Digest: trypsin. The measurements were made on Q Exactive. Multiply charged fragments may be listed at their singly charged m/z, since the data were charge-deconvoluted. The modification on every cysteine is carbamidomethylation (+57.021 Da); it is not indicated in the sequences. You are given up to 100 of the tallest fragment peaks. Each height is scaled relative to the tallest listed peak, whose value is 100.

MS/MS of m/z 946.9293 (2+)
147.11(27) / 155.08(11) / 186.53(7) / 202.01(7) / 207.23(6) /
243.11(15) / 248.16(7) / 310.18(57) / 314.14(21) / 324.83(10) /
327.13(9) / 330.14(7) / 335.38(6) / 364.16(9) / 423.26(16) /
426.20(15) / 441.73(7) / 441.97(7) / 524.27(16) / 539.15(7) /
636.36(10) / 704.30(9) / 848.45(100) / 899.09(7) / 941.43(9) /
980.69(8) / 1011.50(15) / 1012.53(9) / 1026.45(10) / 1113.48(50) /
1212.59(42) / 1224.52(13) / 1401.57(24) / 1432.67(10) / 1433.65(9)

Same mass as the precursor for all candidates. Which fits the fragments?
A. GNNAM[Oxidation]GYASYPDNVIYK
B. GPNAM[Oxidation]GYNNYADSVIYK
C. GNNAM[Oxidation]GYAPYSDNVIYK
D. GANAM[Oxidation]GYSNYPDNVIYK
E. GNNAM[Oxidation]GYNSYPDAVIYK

Choose D, GANAM[Oxidation]GYSNYPDNVIYK.

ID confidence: very high
Fragment matches: y1 (147.11), y2 (310.18), y3 (423.26), y5 (636.36), y7 (848.45), y8 (1011.50), y10 (1212.59), y12 (1432.67), b3 (243.11), b4 (314.14), b8-CH4SO (704.30), int PDN (327.13), int PDNV (426.20)